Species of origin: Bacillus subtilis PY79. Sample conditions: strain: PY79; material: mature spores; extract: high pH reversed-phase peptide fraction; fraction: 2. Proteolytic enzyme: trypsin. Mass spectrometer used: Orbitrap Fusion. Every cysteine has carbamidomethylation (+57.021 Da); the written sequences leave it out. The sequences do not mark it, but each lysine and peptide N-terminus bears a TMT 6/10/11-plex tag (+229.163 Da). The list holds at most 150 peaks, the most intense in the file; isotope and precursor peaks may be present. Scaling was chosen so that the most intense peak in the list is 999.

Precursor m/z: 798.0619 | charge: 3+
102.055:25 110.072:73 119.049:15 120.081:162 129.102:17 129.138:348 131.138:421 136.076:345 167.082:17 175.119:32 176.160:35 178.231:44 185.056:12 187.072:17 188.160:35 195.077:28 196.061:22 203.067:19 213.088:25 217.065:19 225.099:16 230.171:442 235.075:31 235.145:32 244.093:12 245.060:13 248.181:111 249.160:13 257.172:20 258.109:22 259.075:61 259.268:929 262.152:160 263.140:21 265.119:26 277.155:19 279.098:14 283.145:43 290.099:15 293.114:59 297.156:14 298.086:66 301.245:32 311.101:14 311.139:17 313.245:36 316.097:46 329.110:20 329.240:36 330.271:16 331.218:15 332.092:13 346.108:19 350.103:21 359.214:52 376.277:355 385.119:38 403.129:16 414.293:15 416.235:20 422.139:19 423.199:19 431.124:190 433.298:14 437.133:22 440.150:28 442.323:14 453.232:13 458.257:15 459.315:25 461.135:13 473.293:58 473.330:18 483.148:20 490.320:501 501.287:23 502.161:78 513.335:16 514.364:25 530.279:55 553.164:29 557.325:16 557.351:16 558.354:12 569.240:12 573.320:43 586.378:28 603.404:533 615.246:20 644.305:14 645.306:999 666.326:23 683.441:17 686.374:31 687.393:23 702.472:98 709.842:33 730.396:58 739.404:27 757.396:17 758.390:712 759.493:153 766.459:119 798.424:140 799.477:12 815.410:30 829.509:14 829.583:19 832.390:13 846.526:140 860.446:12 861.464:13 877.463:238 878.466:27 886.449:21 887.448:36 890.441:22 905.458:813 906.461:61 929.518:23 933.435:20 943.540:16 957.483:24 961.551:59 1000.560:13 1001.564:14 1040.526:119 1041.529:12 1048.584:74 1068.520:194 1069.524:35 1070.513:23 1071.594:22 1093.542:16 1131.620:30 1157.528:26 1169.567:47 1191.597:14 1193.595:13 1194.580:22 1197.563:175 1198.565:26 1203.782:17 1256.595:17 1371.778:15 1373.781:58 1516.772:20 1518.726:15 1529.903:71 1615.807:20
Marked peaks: 376.28 = y1, 490.32 = y2, 603.40 = y3, 702.47 = y4, 759.49 = y5, 846.53 = y6, 961.55 = y7, 1048.58 = y8, 359.21 = b1, 416.24 = b2, 530.28 = b3, 645.31 = b4, 758.39 = b5, 905.46 = b6, 1068.52 = b7, 1197.56 = b8, 473.29 = y2-NH3, 586.38 = y3-NH3, 943.54 = y7-H2O, 1131.62 = y9-CH4SO, 887.45 = b6-H2O, 331.22 = a1, 730.40 = a5, 877.46 = a6, 1040.53 = a7, 1169.57 = a8, 185.06 = int(SD-H2O), 203.07 = int(SD), 217.07 = int(M(+15.99)S-H2O), 235.08 = int(M(+15.99)S), 265.12 = int(YE-CO), 283.15 = int(FY-CO), 290.10 = int(SDS), 293.11 = int(YE), 311.14 = int(FY), 332.09 = int(M(+15.99)SD-H2O), 350.10 = int(M(+15.99)SD), 422.14 = int(YEM(+15.99)-H2O), 437.13 = int(M(+15.99)SDS), 440.15 = int(YEM(+15.99)), 102.06 = E immonium, 120.08 = F immonium, 136.08 = Y immonium, 230.17 = tag ion, 129.14 = tag reporter, 131.14 = tag reporter, 878.47 = a6 isotope, 906.46 = b6 isotope, 1041.53 = a7 isotope, 1069.52 = b7 isotope, 1198.57 = b8 isotope
Interpretation: EGNDLFYEM(+15.99)SDSGVINK - 0.99
Modifications: oxidation on M9
Formula: C98[13C]8H164N22[15N]2O36S
Bonds covered: 16 of 16
Taxon: Bacillus subtilis
Order not fixed by the main ion series: none